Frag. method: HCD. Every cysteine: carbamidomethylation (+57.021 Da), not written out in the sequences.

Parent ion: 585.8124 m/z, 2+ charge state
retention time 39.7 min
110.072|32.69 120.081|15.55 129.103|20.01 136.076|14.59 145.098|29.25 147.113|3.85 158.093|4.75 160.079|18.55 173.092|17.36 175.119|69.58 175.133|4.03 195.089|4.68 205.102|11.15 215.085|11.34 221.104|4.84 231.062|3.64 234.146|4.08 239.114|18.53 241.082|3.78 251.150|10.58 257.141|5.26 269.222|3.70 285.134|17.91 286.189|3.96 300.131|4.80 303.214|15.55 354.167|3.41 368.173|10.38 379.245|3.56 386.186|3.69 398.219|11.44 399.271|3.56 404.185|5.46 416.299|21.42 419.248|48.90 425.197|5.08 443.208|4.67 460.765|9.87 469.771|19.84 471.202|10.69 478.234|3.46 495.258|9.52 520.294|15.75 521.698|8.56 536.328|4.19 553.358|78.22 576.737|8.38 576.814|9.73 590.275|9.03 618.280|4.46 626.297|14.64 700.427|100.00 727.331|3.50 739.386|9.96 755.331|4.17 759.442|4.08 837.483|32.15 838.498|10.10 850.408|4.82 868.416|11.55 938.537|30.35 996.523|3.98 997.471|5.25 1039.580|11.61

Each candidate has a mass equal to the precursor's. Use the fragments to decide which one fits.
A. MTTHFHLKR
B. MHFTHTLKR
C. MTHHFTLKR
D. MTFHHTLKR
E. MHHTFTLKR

Select A (MTTHFHLKR). The number of matched b and y ions is 14 for A, 8 for B, 10 for C, 10 for D and 8 for E.

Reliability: 99%
Interpreted peaks: 110.072 imm. H, 120.081 imm. F, 158.093 y1-NH3, 175.119 y1, 205.102 a2, 215.085 b2-H2O, 221.104 int TH-H2O, 239.114 int TH, 251.150 int HL, 257.141 int HF-CO, 285.134 int HF, 286.189 y2-NH3, 303.214 y2, 368.173 int THF-H2O, 379.245 int HLK, 386.186 int THF, 398.219 int FHL, 399.271 y3-NH3, 416.299 y3, 419.248 y6²⁺, 443.208 a4, 460.765 y7-H2O²⁺, 469.771 y7²⁺, 471.202 b4, 520.294 y8²⁺, 536.328 y4-NH3, 553.358 y4, 576.814 p-H2O²⁺, 700.427 y5, 755.331 b6, 837.483 y6, 850.408 b7-H2O, 868.416 b7, 938.537 y7, 1039.580 y8